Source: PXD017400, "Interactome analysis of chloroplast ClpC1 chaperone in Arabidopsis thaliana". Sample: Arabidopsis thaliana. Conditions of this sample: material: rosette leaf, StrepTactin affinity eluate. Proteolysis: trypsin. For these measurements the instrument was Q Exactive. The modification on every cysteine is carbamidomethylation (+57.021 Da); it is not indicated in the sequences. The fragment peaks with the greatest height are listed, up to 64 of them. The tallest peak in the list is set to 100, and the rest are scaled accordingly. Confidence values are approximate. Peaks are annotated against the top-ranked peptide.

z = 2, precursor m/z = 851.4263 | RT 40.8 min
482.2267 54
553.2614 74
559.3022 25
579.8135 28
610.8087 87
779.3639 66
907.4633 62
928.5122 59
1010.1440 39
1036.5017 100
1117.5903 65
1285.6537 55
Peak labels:
- 779.3639: y6
- 907.4633: y7 +K
- 1036.5017: y8 +E
- 610.8087: y10^2 +AL
- 482.2267: b5
- 553.2614: b6 +A
Peptide: (-17.03)-QAALDALEKFQEEAR (high, 90%)
Modifications: cyclisation to pyroglutamate on the N-terminus
Formula: C74H116N20O26
Precursor mass error: +0.6 ppm
Intensity explained: 62%
Bonds covered: 5 of 14
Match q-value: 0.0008
Observed mass: 1700.838 Da
Order not fixed by the main ion series: Q1-D5, F10-R15